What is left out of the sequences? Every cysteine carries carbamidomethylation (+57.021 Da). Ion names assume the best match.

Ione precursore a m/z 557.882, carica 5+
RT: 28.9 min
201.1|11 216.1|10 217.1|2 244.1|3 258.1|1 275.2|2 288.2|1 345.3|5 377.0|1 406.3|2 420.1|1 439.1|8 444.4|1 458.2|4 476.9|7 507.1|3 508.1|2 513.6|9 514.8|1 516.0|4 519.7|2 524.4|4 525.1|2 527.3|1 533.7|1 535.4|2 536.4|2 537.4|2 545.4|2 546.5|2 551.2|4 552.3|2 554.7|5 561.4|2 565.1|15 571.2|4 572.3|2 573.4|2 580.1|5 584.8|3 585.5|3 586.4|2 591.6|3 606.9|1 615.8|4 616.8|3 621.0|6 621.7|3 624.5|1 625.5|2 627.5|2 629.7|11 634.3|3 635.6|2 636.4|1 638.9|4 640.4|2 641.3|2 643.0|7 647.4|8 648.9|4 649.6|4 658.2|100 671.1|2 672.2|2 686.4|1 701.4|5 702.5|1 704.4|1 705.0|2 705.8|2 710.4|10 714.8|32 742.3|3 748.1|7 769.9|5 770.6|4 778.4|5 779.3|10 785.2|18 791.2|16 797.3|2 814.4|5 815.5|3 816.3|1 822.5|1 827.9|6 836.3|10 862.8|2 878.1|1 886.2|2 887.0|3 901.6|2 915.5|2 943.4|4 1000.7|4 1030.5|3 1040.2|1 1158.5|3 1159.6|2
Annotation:
201.1  b2
406.3  y3
439.1  y12(3+)
513.6  y14-H2O(3+) or y14-NH3(3+)
535.4  y4
545.4  b5
565.1  y10(2+)
658.2  b6 or y12(2+)
710.4  y19(3+)
714.8  y13(2+)
778.4  y14(2+)
791.2  y21(3+)
836.3  y15(2+)
901.6  b8
Proposed sequence: SLSQEIKDLTDQLGEGGRSVHEMQK
Match confidence: confident, 99%
Runners-up: none found
Chemical formula: C115H193N35O43S
Bond coverage: 12 of 24
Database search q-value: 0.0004
From protein: Myosin-4 (unc-54, P02566)
Location: 1513-1537
Order not fixed by the main ion series: S1-L2, S3-Q4, K7-D8, L9-T10, G14-E15, G16-H21, M23-K25

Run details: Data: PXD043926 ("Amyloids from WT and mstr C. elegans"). Source organism: Caenorhabditis elegans. Recorded for this sample: strain: N2; genotype: wild type; material: whole worms; time: young adult; extract: amyloid enrichment (water-recovered, NaCl-precipitated insoluble fraction). The protease used was trypsin. MS2 spectra: HCD, acquired on Orbitrap Fusion Lumos. Fragment m/z values are accurate only to about 0.5.